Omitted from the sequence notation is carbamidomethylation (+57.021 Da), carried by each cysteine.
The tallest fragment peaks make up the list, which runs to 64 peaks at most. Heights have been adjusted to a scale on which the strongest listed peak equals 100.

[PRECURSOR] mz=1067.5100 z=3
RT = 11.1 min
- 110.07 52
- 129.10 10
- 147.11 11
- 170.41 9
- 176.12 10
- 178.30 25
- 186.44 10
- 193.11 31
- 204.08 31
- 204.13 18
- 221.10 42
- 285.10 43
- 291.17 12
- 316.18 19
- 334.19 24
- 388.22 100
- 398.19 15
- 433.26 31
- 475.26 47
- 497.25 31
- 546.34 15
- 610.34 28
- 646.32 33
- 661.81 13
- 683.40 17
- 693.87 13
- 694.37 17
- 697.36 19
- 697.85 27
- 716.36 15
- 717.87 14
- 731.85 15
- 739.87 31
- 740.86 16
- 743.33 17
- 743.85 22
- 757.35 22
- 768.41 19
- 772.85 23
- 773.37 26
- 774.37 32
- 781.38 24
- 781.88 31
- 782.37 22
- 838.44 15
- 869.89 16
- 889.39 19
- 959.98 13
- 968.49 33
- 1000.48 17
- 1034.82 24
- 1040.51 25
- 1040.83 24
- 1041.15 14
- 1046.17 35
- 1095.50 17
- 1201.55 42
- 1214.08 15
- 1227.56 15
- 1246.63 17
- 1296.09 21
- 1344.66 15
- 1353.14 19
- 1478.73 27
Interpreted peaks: y1 +K = 147.11; y2 +G = 204.13; y3 +S = 291.17; y4 +P = 388.22; y5 +S = 475.26; y7 +GN = 646.32; y8 +Q = 774.37; y9 +D = 889.39; y12 +PSQ = 1201.55; y15^2 +TQN = 772.85; y17^2 +HG = 869.89; y24^2 = 1227.56; y25^2 +H = 1296.09; b2 +HM[+15.9949] = 285.10; b3 +I = 398.19; b4 +V = 497.25; b5 +I = 610.34; b18^2 = 1000.48; b22^2 = 1214.08; y1-H2O = 129.10; y8-NH3 = 757.35; b2-CH4SO = 221.10; b3-CH4SO = 334.19; b4-CH4SO = 433.26; b5-CH4SO = 546.34; b6-CH4SO = 683.40; b19-NH3^2 = 1040.51; precursor-CH4SO^3 = 1046.17; immonium H = 110.07
Shortlist:
  HM[+15.9949]IVIHHKGGQAHHGTQNPSQDQGNSPSGK - 85%
  H[+15.9949]MIVIHHKGGQAHHGTQNPSQDQGNSPSGK - 15%
Too few site-determining ions to place the modification firmly.
Modified residues: oxidation on M2
Monoisotopic mass: 3199.5078 Da
Matched intensity: 54%
Backbone bonds with an ion: 16 of 29
Protein match: Semenogelin-2 (SEMG2, Q02383)
Residues: 124-153
Species: Homo sapiens
Neutral mass: 3199.508 Da
Cleavage: one end was not made by the enzyme

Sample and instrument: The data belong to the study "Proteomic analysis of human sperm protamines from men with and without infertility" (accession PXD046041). The sample under study is from Homo sapiens. Sample conditions: material: sperm; extract: acid-extracted protamines, gel bands of protamine 1 and 2. Digestion protease: chymotrypsin. The spectra were recorded on Orbitrap Fusion Lumos.